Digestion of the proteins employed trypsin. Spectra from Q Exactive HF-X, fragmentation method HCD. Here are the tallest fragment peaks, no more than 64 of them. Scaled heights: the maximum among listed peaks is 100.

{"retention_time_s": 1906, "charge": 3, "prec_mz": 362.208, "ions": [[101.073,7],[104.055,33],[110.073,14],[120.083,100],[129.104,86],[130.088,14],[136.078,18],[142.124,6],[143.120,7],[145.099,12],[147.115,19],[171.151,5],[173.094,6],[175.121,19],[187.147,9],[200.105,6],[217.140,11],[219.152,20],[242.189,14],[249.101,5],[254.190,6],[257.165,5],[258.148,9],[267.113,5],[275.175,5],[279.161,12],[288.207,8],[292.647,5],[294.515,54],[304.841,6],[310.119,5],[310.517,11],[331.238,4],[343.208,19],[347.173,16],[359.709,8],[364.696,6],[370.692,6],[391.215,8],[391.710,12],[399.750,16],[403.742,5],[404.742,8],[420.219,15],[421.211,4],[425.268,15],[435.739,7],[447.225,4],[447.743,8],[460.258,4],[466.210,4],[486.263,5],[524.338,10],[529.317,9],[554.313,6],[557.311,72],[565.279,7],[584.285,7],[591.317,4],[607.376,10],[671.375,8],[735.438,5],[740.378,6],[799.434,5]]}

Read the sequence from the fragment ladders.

For precursor m/z 362.208 and charge 3+: neutral mass 1083.602 Da.

y series, reading in from the C-terminus, initial value water plus a proton (19.018):
y1 175.121: +156.103 = R
y2 288.207: +113.086 = L/I
y3 425.268: +137.061 = H
y4 524.338: +99.070 = V
y5 671.375: +147.037 = M(+15.99)
y6 799.434: +128.059 = Q
Spacing between the final y ion and MH+: 285.18 = residues not identified by this step

Result: (285.18 Da)QM[Oxidation]VHLR, incomplete where a mass is shown. L stands for leucine or isoleucine, which have the same mass.

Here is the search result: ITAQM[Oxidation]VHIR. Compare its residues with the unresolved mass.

The gap of 285.18 is ITA, calculated 285.169.
Calculated mass 1083.586 Da; observed 1083.602 Da.

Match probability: 0.99
Peak annotations:
Imm-M 104.055
y1 175.121
y3 425.268
Imm-H 110.073
y6-NH3^2 391.710
y4 524.338
y5-CH4SO 607.376
a2 187.147
y5 671.375
y2 288.207
y7^2 435.739
Imm-Q 101.073
y6 799.434
y8^2 486.263
y7-CH4SO^2 403.742
y6-CH4SO 735.438